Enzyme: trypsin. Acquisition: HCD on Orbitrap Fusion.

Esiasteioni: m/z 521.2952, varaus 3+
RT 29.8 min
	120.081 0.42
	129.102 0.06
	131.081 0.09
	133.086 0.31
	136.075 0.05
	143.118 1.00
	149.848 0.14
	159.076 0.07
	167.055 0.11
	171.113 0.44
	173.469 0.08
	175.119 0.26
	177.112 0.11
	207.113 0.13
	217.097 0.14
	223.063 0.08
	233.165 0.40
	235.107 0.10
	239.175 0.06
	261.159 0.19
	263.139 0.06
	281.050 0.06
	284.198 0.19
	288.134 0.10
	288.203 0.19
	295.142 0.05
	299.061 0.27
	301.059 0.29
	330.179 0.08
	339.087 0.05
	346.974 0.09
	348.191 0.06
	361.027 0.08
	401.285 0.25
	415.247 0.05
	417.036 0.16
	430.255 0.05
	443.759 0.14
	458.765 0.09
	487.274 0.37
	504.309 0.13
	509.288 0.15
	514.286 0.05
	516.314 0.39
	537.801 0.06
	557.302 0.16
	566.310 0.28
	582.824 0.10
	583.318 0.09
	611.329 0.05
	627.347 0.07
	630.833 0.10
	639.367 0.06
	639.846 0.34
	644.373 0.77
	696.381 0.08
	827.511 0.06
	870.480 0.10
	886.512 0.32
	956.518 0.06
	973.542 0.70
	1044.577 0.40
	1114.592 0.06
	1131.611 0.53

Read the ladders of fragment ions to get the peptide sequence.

The precursor has m/z 521.2952 and charge 3+, which gives a neutral mass of 1560.864 Da.

y series, C-terminal residue first, counted from water plus a proton (19.018):
y1 175.119: +156.101 = R
y2 288.203: +113.084 = L/I
y3 401.285: +113.082 = L/I
y4 516.314: +115.029 = D
y5 644.373: +128.059 = Q
y(n) 886.512: +242.139 = possibly E + L/I, or K + N (order not shown)
y(n) 973.542: +87.030 = S
y(n) 1044.577: +71.035 = A
y(n) 1131.611: +87.034 = S
Final y -> MH+: 430.26 = a gap that this step does not resolve

b series, read from the N-terminus, beginning at a proton (1.007):
b2 171.113: +170.106 = possibly A + V, or G + L/I (order not shown)
b3 284.198: +113.085 = L/I

b 284.198 plus y 1131.611 differs from the neutral mass plus two protons by 147.07 = F

Combined: <gap 170.106>LFSAS<gap 242.139>QDLLR. These steps give only the mass of each gap. I and L are not distinguished.

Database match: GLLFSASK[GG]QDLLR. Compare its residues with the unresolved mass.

170.106 = GL (calculated 170.106)
242.139 = K[GG] (calculated 242.138)
Whole peptide: calculated 1560.862 Da, measured 1560.864.

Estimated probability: 99%
Marked peaks: Imm-F = 120.081; internal-SA-CO = 131.081; a2 = 143.118; internal-SA = 159.076; b2 = 171.113; y1 = 175.119; internal-FS-CO = 207.113; internal-FS-H2O = 217.097; internal-LF-CO = 233.165; internal-FS = 235.107; internal-LF = 261.159; b3 = 284.198; y2 = 288.203; internal-SK[GG] = 330.179; internal-LFS = 348.191; y3 = 401.285; y6++ = 443.759; y7++ = 487.274; y4 = 516.314; y9-H2O++ = 557.302; y9++ = 566.310; y5-NH3 = 627.347; y10-H2O++ = 630.833; y10++ = 639.846; y5 = 644.373; y11++ = 696.381; y6 = 886.512; y7-NH3 = 956.518; y7 = 973.542; y8 = 1044.577; y9-NH3 = 1114.592; y9 = 1131.611